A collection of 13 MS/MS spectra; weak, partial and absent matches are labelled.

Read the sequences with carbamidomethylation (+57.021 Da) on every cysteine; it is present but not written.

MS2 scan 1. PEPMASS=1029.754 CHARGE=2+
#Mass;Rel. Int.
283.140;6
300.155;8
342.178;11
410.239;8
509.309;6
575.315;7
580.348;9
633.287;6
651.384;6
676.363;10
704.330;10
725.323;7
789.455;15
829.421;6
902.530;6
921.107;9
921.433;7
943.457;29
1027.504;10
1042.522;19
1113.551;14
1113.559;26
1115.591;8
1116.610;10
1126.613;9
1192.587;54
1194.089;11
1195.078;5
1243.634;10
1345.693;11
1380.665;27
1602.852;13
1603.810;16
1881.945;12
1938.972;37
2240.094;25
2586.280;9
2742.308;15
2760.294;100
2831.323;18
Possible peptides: no reliable match

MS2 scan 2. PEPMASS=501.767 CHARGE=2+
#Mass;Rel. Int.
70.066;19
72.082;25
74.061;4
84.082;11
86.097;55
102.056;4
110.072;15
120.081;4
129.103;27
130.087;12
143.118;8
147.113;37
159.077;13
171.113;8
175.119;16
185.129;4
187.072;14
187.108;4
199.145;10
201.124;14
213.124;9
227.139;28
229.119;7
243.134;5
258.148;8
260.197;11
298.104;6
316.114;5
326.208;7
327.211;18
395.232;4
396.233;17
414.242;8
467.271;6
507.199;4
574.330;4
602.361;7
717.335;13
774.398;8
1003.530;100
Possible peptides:
1) LDAETANLR (0.25)
2) other (0.75)
Ions assigned:
y1 175.119
y5 574.330
y7 774.398
b2 229.119
a2 201.124
immonium T 74.061
immonium L/I 86.097
immonium E 102.056

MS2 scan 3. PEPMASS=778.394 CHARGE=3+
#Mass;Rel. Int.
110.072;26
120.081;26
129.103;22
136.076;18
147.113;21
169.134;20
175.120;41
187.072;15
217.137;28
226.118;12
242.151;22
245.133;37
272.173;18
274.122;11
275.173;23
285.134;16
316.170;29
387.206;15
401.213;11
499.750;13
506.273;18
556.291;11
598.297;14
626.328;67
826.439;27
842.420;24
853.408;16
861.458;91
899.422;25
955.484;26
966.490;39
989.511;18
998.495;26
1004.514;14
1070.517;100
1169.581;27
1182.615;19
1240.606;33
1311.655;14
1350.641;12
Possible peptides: unknown

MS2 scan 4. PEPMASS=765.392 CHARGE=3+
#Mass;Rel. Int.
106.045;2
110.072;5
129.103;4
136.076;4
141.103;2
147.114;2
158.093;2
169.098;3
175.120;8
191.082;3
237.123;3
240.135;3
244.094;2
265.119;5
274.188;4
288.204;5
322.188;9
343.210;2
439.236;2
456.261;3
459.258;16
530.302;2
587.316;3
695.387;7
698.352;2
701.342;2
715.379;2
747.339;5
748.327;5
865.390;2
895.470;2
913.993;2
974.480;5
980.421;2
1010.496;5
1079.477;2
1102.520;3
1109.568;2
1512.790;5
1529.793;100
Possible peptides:
1) SASARATLDGPAPIDLDEPELR (0.35)
2) other (0.65)
Ions assigned:
y1 175.120
y2 288.204
b5²⁺ 237.123
y1-NH3 158.093
b11-NH3 1010.496

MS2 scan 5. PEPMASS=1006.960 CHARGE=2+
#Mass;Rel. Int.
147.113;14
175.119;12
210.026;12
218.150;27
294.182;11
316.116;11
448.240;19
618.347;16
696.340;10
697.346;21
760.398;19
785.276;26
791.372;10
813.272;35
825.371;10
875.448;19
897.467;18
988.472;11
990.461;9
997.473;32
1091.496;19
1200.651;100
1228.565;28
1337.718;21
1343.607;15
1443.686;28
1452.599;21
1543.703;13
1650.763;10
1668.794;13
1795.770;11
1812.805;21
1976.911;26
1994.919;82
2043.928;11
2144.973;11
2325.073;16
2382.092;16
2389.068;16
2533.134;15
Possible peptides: unknown

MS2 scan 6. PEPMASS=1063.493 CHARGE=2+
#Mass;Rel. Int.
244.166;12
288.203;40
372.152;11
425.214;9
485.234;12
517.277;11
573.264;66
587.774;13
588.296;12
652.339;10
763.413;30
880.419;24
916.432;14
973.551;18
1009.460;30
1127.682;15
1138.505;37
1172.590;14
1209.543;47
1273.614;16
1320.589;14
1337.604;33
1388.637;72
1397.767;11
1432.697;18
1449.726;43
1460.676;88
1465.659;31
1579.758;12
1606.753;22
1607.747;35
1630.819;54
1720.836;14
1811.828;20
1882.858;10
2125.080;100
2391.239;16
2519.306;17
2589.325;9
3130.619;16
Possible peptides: unidentified

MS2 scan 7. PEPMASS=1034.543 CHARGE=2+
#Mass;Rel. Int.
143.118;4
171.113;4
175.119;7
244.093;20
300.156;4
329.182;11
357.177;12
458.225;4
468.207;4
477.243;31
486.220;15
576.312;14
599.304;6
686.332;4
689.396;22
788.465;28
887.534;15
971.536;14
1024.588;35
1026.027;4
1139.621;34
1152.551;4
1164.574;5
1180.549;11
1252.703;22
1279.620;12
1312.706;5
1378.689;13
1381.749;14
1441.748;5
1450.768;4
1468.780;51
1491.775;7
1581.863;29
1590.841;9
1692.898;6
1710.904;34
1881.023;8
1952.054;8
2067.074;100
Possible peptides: unassigned

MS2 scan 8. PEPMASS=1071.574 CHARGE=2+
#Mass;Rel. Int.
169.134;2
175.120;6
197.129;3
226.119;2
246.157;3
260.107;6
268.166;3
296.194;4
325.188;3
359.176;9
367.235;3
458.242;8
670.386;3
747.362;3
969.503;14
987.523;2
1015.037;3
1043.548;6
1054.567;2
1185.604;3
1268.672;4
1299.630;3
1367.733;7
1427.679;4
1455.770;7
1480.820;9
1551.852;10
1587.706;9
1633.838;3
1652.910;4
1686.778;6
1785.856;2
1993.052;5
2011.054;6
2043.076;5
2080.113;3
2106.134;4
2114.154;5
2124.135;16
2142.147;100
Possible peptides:
1) MRLFAAALPPESAVEELAAR (0.55)
2) VTVDGVVHTFRRAGDWLGR picked at isotope +1 (0.15)
3) other (0.30)
Different peptides fit this precursor.
Ions assigned (top candidate):
y1 175.120
y2 246.157
y12 1268.672
y19-H2O 1993.052
prec 2142.147

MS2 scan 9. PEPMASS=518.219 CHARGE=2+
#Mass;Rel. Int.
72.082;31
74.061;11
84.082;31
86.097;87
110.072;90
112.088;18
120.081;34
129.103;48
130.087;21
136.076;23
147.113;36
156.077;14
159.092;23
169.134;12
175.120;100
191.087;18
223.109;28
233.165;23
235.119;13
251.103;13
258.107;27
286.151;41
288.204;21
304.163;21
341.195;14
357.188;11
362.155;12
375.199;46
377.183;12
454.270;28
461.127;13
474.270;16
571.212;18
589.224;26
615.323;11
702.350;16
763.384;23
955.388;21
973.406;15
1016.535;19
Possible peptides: no confident match

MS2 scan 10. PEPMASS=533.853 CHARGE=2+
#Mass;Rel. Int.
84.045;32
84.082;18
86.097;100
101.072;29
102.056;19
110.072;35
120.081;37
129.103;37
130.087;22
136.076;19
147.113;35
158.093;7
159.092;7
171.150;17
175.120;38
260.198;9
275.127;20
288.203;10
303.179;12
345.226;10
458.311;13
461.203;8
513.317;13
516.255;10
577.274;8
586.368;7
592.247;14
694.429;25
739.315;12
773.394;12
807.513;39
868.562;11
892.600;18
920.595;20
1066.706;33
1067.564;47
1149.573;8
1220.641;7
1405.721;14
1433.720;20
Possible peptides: not identified

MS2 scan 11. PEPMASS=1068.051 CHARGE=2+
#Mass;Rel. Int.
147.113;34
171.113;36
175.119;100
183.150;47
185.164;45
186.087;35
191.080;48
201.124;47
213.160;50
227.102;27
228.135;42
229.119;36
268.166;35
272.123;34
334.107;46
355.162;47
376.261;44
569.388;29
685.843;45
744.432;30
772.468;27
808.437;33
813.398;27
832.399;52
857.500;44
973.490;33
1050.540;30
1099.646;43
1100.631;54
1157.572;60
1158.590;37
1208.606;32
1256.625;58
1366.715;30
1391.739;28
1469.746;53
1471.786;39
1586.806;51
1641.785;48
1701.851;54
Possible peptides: not identified

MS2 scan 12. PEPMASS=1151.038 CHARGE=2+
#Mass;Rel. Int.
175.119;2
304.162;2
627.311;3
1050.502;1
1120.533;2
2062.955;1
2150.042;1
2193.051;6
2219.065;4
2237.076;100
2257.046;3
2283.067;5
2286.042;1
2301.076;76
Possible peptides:
1) TTAAGAGM(ox)GTAGAAGAPGMRPPEER (0.35)
2) TTAAGAGMGTAGAAGAPGM(ox)RPPEER (0.20)
3) other (0.45)
The fragments leave the site open.
Ions assigned (top candidate):
y1 175.119
y2 304.162
y5 627.311
y9-H2O 1050.502
b24-CH4SO 2062.955
prec 2301.076

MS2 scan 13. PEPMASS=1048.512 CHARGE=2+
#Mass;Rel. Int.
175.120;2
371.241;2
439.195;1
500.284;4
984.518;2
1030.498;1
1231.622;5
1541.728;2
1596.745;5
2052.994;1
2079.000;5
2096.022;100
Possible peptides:
1) (pyro)-QQAQVPTEPHPERDEPVR (0.90)
Ions assigned:
y1 175.120
y3 371.241
y4 500.284
y10 1231.622
b4 439.195
b14 1596.745
y13-NH3 1541.728
prec 2096.022

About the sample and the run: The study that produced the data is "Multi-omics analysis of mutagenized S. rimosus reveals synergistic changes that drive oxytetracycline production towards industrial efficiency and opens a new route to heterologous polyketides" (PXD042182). The biological source of the sample is Streptomyces rimosus subsp. rimosus. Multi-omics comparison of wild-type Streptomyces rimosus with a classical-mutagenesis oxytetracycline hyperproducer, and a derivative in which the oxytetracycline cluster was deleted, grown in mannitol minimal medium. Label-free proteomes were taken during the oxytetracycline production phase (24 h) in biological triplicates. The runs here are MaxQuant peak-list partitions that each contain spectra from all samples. Digest: trypsin. The mass spectrometer used for acquisition was Q Exactive HF. Fragment m/z values are singly charged equivalents where a charge could be assigned, and as recorded otherwise.